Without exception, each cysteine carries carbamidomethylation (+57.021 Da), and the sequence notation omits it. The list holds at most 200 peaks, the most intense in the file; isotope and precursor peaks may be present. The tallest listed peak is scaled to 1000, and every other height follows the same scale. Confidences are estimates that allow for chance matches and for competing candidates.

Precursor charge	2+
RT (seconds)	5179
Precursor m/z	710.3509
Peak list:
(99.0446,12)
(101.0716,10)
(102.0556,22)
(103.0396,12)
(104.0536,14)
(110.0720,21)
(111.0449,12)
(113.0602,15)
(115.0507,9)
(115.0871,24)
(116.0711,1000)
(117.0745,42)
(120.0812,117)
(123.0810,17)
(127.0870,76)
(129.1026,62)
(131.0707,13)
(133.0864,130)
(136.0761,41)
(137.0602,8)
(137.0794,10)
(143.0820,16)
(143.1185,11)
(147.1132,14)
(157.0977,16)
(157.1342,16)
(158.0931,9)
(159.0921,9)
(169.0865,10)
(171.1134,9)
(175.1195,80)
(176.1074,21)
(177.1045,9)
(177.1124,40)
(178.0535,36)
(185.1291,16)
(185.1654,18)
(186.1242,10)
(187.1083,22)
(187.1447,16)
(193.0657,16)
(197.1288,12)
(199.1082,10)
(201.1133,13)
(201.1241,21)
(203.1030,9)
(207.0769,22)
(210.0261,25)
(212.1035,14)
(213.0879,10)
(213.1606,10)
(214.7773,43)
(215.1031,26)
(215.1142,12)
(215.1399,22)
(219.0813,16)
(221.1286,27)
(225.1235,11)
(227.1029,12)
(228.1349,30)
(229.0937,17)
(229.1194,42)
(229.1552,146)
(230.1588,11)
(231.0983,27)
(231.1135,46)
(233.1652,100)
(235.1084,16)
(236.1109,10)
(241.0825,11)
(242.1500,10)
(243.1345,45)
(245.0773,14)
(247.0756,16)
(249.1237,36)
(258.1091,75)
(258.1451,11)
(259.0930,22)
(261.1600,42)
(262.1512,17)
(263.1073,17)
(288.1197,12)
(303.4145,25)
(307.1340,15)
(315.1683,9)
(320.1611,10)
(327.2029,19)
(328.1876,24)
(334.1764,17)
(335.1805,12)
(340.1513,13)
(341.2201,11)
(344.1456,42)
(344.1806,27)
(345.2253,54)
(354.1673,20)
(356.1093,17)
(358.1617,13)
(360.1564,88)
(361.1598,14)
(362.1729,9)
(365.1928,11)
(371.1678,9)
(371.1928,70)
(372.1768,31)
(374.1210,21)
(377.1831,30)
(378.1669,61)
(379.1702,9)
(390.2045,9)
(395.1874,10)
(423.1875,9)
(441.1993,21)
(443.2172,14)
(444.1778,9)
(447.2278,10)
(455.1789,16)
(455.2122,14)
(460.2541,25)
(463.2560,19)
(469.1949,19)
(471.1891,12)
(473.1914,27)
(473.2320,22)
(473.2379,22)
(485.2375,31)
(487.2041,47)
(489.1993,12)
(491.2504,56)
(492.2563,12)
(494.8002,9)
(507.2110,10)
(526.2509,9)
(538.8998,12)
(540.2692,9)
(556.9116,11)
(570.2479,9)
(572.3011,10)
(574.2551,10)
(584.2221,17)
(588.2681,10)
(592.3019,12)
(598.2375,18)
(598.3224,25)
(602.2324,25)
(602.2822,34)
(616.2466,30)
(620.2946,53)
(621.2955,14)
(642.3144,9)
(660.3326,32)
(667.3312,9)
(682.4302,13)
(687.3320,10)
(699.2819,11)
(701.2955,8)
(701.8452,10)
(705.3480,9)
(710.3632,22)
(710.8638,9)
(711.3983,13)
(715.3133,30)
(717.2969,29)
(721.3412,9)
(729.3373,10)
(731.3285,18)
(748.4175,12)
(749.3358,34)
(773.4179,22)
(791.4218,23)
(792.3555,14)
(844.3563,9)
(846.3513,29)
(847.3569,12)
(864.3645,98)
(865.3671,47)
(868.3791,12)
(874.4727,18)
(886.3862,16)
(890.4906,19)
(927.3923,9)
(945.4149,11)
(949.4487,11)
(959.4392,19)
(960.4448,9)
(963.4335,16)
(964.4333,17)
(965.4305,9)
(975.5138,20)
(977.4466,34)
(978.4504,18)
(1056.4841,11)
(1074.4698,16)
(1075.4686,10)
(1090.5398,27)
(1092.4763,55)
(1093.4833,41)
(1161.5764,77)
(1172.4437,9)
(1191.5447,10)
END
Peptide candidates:
1. FTELEEDIDVLP, probability 99%
Mods: none | Elemental formula: C64H98N12O24 | Calculated mass: 1418.6817 Da | Bond coverage: 10 of 11 | Source protein: Putative ABC-type transport system, ATPase and permease component (NITINOP_0489, A0A0S4KQ57) | Location: 458-469 | Order not fixed by the main ion series: F1-T2
Fragment matches: 116.0711: y1; 229.1552: y2; 249.1237: b2; 378.1669: b3; 491.2504: b4; 620.2946: b5; 749.3358: b6; 864.3645: b7; 977.4466: b8; 1092.4763: b9; 1191.5447: b10; 231.1135: b2-H2O; 360.1564: b3-H2O; 473.2379: b4-H2O; 602.2822: b5-H2O; 731.3285: b6-H2O; 846.3513: b7-H2O; 959.4392: b8-H2O; 1074.4698: b9-H2O; 221.1286: a2; 463.2560: a4; 592.3019: a5; 721.3412: a6; 949.4487: a8; 185.1654: internal VL-CO; 187.1083: internal DV-CO; 201.1241: internal DI-CO; 203.1030: internal TE-CO; 213.0879: internal TE-H2O; 213.1606: internal VL; 215.1031: internal DV; 215.1399: internal EL-CO; 225.1235: internal EL-H2O; 229.1194: internal DI; 231.0983: internal TE; 241.0825: internal EE-H2O; 243.1345: internal EL; 245.0773: internal ED; 259.0930: internal EE; 328.1876: internal IDV; 340.1513: internal EDI-H2O; 344.1456: internal DID; 344.1806: internal TEL; 354.1673: internal ELE-H2O; 356.1093: internal EED-H2O; 358.1617: internal EDI; 372.1768: internal ELE; 374.1210: internal EED; 443.2172: internal DIDV; 473.1914: internal EDID; 487.2041: internal LEED; 102.0556: immonium E; 120.0812: immonium F; 117.0745: y1+i; 230.1588: y2+i; 361.1598: b3-H2O+i; 379.1702: b3+i; 492.2563: b4+i; 621.2955: b5+i; 847.3569: b7-H2O+i; 865.3671: b7+i; 960.4448: b8-H2O+i; 978.4504: b8+i; 1075.4686: b9-H2O+i; 1093.4833: b9+i

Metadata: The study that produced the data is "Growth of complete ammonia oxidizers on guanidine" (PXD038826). Sample: Candidatus Nitrospira inopinata. Cells lysed in urea/thiourea, reduced with DTT, alkylated with iodoacetamide, trypsin digested, desalted on C18 ZipTips; nanoLC-MS on Q Exactive HF, Orbitrap MS 350-1550 m/z at 120,000 resolution. For digestion, trypsin was used. Precursors were fragmented using HCD; instrument: Q Exactive HF.